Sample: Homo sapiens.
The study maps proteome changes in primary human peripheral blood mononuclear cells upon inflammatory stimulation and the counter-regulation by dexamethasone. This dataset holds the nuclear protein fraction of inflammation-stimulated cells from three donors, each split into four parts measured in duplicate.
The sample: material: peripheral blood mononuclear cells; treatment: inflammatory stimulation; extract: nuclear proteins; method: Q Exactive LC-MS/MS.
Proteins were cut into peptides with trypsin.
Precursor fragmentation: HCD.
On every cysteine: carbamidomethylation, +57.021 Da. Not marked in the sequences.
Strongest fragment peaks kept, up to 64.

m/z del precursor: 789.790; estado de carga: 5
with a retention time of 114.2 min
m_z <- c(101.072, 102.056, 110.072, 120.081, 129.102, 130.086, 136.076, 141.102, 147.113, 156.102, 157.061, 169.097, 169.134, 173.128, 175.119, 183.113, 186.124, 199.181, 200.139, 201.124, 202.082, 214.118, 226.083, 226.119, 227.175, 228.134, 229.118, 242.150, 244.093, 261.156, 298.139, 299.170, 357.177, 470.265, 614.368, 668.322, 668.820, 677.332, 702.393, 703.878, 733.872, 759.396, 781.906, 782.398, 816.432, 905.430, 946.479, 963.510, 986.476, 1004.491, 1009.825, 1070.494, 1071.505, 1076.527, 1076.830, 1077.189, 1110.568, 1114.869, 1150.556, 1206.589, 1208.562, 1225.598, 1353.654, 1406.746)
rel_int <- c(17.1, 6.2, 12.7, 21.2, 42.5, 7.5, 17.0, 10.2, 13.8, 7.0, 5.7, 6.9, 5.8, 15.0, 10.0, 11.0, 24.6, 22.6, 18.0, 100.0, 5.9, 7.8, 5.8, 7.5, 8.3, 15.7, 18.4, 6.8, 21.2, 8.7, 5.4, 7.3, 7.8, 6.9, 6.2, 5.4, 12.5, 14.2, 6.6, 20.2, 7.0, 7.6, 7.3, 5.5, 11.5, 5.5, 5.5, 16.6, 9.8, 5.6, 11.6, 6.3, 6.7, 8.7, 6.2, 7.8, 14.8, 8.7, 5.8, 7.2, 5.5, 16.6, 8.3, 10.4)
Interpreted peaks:
- 147.11: y1
- 1406.75: y12
- 703.88: y12++
- 1009.83: y26+++
- 1076.53: y28+++
- 229.12: b2
- 129.10: y1-H2O
- 130.09: y1-NH3
- 759.40: y13-NH3++
- 298.14: b3-H2O
- 201.12: a2
- 101.07: Imm-Q
- 102.06: Imm-E
- 110.07: Imm-H
- 120.08: Imm-F
Peptide: DISSSLNSLADSNAREFEEESKQPGVSEQQRHQLK at M+1
Certainty: 0.55